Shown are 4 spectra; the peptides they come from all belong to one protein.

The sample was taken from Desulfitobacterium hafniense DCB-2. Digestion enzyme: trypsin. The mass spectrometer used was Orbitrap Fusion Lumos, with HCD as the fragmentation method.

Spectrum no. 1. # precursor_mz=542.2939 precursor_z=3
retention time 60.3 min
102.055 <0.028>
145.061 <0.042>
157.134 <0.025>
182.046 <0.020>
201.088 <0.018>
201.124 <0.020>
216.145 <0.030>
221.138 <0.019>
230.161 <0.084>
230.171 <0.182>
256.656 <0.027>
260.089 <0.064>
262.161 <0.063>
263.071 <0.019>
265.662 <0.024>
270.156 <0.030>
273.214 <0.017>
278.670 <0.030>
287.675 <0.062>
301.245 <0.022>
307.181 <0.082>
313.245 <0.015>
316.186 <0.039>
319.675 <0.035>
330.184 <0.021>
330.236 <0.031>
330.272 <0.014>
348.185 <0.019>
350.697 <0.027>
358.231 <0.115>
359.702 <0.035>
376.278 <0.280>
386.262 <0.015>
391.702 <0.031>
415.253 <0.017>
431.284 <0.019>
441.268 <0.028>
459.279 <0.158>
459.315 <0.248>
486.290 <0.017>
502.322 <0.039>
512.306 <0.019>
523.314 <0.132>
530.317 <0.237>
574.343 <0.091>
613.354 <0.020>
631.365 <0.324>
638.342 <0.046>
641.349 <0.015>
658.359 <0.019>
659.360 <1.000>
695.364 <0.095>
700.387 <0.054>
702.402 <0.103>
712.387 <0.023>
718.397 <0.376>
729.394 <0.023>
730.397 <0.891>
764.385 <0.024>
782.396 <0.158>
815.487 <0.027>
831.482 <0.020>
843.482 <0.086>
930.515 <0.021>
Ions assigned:
m/z 376.278: y1
m/z 523.314: y2
m/z 262.161: y2²⁺
m/z 638.342: y3
m/z 319.675: y3²⁺
m/z 695.364: y4
m/z 348.185: y4²⁺
m/z 782.396: y5
m/z 391.702: y5²⁺
m/z 358.231: b1
m/z 459.279: b2
m/z 530.317: b3
m/z 659.360: b4
m/z 730.397: b5
m/z 843.482: b6
m/z 930.515: b7
m/z 459.315: y2-CH4SO
m/z 230.161: y2-CH4SO²⁺
m/z 574.343: y3-CH4SO
m/z 287.675: y3-CH4SO²⁺
m/z 316.186: y4-CH4SO²⁺
m/z 718.397: y5-CH4SO
m/z 764.385: y5-H2O
m/z 359.702: y5-CH4SO²⁺
m/z 831.482: y6-CH4SO
m/z 441.268: b2-H2O
m/z 512.306: b3-H2O
m/z 641.349: b4-H2O
m/z 712.387: b5-H2O
m/z 330.236: a1
m/z 431.284: a2
m/z 502.322: a3
m/z 631.365: a4
m/z 702.402: a5
m/z 815.487: a6
m/z 145.061: int. SG
m/z 201.088: int. AE
m/z 201.124: int. IS
m/z 260.089: int. SGD
m/z 263.071: int. DM(+15.99)
m/z 102.055: imm E
m/z 230.171: tag ion
Best candidate: (+229.16)-QTAEAISGDM(+15.99)K(+229.16), 99%

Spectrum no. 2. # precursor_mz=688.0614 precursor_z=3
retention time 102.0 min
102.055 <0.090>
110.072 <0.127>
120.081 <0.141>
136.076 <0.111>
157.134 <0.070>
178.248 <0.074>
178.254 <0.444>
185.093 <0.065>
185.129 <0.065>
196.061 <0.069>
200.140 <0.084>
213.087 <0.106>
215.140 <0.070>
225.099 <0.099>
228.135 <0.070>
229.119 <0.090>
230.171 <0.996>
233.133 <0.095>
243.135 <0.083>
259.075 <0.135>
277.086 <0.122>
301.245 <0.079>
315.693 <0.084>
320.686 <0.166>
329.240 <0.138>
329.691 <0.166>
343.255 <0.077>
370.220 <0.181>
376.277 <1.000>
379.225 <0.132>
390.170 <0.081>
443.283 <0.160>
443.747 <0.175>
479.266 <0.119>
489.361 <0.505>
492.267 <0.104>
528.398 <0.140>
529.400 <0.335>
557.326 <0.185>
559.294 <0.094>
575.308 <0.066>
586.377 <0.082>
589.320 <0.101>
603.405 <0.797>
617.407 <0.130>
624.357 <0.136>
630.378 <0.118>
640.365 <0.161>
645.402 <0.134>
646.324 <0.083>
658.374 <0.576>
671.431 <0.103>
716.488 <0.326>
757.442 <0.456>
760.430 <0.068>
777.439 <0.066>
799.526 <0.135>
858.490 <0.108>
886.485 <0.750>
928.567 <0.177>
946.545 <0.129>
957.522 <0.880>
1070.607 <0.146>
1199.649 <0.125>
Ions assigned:
m/z 376.277: y1
m/z 489.361: y2
m/z 603.405: y3
m/z 716.488: y4
m/z 329.240: b1
m/z 443.283: b2
m/z 557.326: b3
m/z 658.374: b4
m/z 757.442: b5
m/z 886.485: b6
m/z 957.522: b7
m/z 1070.607: b8
m/z 1199.649: b9
m/z 586.377: y3-NH3
m/z 799.526: y5-CH4SO
m/z 928.567: y6-CH4SO
m/z 640.365: b4-H2O
m/z 301.245: a1
m/z 630.378: a4
m/z 858.490: a6
m/z 157.134: int. AI-CO
m/z 185.129: int. AI
m/z 200.140: int. IN-CO
m/z 215.140: int. IE-CO
m/z 228.135: int. IN
m/z 229.119: int. VE
m/z 243.135: int. IE
m/z 259.075: int. EM(+15.99)-H2O
m/z 277.086: int. EM(+15.99)
m/z 390.170: int. IEM(+15.99)
m/z 102.055: imm E
m/z 230.171: tag ion
Best candidate: (+229.16)-VNNTVEAIEM(+15.99)INIK(+229.16), 99%

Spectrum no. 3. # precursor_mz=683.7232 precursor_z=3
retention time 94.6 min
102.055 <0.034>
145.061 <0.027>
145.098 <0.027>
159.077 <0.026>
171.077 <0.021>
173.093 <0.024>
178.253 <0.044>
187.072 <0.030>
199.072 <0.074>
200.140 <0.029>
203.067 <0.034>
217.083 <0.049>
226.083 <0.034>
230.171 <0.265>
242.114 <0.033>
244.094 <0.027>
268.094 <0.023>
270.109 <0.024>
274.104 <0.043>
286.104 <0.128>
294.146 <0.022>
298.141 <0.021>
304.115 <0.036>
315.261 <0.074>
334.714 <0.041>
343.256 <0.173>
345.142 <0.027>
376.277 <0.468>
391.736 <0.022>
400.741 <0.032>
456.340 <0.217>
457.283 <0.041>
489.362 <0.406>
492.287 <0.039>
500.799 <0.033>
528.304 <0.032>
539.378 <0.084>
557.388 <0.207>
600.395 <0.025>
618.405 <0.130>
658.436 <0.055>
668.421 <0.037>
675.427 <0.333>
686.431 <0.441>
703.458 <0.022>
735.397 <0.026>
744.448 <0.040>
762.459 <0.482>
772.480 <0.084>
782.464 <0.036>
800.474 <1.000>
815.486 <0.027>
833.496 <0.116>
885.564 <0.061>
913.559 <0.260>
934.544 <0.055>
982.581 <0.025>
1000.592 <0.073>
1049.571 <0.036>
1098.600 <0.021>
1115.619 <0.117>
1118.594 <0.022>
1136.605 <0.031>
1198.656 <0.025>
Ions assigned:
m/z 376.277: y1
m/z 489.362: y2
m/z 618.405: y3
m/z 675.427: y4
m/z 762.459: y5
m/z 833.496: y6
m/z 934.544: y7
m/z 1049.571: y8
m/z 1136.605: y9
m/z 343.256: b1
m/z 456.340: b2
m/z 557.388: b3
m/z 686.431: b4
m/z 800.474: b5
m/z 913.559: b6
m/z 1000.592: b7
m/z 1115.619: b8
m/z 600.395: y3-H2O
m/z 744.448: y5-H2O
m/z 815.486: y6-H2O
m/z 1118.594: y9-H2O
m/z 539.378: b3-H2O
m/z 668.421: b4-H2O
m/z 782.464: b5-H2O
m/z 982.581: b7-H2O
m/z 1098.600: b8-NH3
m/z 1198.656: b9-H2O
m/z 315.261: a1
m/z 658.436: a4
m/z 772.480: a5
m/z 885.564: a6
m/z 145.061: int. SG
m/z 145.098: int. TA-CO
m/z 159.077: int. AS
m/z 173.093: int. TA
m/z 187.072: int. GE
m/z 199.072: int. DT-H2O
m/z 203.067: int. SD
m/z 217.083: int. DT
m/z 226.083: int. EN-H2O
m/z 244.094: int. EN
m/z 274.104: int. SGE
m/z 286.104: int. SDT-H2O
m/z 304.115: int. SDT
m/z 345.142: int. TEN
m/z 102.055: imm E
m/z 230.171: tag ion
Best candidate: (+229.16)-ILTENLSDTASGELK(+229.16), 99%

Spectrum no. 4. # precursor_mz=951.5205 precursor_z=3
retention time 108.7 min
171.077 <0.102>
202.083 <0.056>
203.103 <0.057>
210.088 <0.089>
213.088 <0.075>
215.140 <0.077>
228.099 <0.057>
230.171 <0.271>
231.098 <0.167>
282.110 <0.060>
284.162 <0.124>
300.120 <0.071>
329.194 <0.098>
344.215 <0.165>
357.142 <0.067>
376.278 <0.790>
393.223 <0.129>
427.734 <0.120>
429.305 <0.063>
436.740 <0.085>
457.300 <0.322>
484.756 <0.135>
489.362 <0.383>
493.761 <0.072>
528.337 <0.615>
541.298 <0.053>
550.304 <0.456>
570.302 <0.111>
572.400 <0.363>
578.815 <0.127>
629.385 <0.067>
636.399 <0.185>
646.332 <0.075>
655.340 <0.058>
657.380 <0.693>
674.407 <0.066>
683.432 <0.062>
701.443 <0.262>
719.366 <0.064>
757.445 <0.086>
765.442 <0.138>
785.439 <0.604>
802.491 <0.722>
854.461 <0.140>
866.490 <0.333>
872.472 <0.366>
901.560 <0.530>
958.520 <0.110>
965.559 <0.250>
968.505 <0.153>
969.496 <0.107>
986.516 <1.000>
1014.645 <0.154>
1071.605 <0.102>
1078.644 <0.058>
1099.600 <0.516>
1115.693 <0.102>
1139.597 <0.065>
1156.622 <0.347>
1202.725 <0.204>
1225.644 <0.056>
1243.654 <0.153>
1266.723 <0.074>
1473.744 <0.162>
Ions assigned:
m/z 376.278: y1
m/z 489.362: y2
m/z 636.399: y3
m/z 765.442: y4
m/z 866.490: y5
m/z 965.559: y6
m/z 1078.644: y7
m/z 1266.723: y9
m/z 344.215: b1
m/z 457.300: b2
m/z 528.337: b3
m/z 657.380: b4
m/z 785.439: b5
m/z 872.472: b6
m/z 986.516: b7
m/z 1099.600: b8
m/z 1156.622: b9
m/z 1243.654: b10
m/z 1473.744: b12
m/z 572.400: y3-CH4SO
m/z 701.443: y4-CH4SO
m/z 802.491: y5-CH4SO
m/z 901.560: y6-CH4SO
m/z 1014.645: y7-CH4SO
m/z 1115.693: y8-CH4SO
m/z 1202.725: y9-CH4SO
m/z 854.461: b6-H2O
m/z 968.505: b7-H2O
m/z 969.496: b7-NH3
m/z 1139.597: b9-NH3
m/z 1225.644: b10-H2O
m/z 429.305: a2
m/z 629.385: a4
m/z 757.445: a5
m/z 958.520: a7
m/z 1071.605: a8
m/z 202.083: int. SN
m/z 203.103: int. TE-CO
m/z 213.088: int. TE-H2O
m/z 215.140: int. TL
m/z 231.098: int. TE
m/z 230.171: tag ion
Best candidate: (+229.16)-NLAEQSNLGSTEISTLVTEM(+15.99)IK(+229.16), 99%

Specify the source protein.
Methyl-accepting chemotaxis sensory transducer with Cache sensor (Dhaf_3311, B8G2H9).

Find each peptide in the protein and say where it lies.
QTAEAISGDMK (75-85), ILTENLSDTASGELK (244-258), VNNTVEAIEMINIK (475-488), NLAEQSNLGSTEISTLVTEMIK (550-571).

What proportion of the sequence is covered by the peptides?
A total of 62 of 695 residues (9%).